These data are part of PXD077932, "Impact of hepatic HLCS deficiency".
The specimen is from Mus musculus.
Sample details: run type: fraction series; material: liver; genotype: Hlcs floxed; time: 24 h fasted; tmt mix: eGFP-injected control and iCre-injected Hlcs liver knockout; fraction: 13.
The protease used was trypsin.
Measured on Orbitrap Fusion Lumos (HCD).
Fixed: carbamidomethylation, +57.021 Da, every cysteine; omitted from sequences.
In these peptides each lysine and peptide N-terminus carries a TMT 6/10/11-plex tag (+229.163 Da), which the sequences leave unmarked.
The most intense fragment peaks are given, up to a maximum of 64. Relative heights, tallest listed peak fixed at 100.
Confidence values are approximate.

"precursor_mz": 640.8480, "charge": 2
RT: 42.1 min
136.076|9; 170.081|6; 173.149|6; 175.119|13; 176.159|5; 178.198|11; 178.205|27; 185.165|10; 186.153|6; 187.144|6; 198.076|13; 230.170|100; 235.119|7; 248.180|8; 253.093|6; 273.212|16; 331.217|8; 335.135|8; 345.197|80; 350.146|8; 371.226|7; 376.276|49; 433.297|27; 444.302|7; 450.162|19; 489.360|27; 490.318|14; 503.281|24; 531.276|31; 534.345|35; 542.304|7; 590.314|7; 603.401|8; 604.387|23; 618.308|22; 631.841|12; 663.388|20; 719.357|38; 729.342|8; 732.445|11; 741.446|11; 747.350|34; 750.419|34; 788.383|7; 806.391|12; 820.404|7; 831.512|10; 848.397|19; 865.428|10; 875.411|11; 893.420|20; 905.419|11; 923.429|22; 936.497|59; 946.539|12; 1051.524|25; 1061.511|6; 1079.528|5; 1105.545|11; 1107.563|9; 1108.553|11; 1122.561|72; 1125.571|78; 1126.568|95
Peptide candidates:
#1 DWSETGK 99%
Mods: only the fixed ones | Calculated mass: 1279.6814 Da | Precursor mass error: +0.0 ppm | Share of listed intensity explained: 46% | Bond coverage: 6 of 6 | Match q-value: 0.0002 | Source protein: Carnosine N-methyltransferase (Carnmt1, Q80UY1) | Protein positions: 159-165 | Organism: Mus musculus | Order not shown by the fragments: none
Fragment annotation: y1 at 376.276, y2 at 433.297, y3 at 534.345, y4 at 663.388, y5 at 750.419, y6 at 936.497, b1 at 345.197, b2 at 531.276, b3 at 618.308, b4 at 747.350, b5 at 848.397, b6 at 905.419, b4-H2O at 729.342, a2 at 503.281, a3 at 590.314, a4 at 719.357, a5 at 820.404, parent-H2O++ at 631.841, tag ion at 230.170